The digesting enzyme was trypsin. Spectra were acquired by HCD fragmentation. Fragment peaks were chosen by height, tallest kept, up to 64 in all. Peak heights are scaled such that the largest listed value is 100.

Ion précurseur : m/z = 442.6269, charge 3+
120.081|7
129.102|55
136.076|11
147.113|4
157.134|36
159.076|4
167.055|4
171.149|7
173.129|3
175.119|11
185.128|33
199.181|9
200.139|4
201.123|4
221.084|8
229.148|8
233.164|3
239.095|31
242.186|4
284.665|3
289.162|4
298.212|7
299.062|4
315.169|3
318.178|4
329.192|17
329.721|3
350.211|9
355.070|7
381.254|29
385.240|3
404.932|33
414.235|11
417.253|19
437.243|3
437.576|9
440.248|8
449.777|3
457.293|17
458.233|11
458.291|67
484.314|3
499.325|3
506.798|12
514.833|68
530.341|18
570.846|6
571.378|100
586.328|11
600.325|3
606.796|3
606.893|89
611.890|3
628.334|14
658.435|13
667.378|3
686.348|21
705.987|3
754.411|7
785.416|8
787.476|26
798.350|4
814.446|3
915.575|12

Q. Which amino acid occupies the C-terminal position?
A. Arginine, written R.

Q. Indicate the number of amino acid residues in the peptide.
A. Residue count: 11.

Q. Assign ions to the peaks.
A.
mz,ion
175.119,y1
289.162,y2
417.253,y3
530.341,y4
658.435,y5
329.721,y5++
787.476,y6
915.575,y7
458.291,y7++
514.833,y8++
571.378,y9++
381.254,y9+++
606.893,y10++
404.932,y10+++
185.128,b2
298.212,b3
385.240,y6-H2O++
449.777,y7-NH3++
157.134,a2
242.186,IK internal
484.314,LIKE internal
499.325,IKEK internal

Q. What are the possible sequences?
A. LALIKEKIKNR, 0.99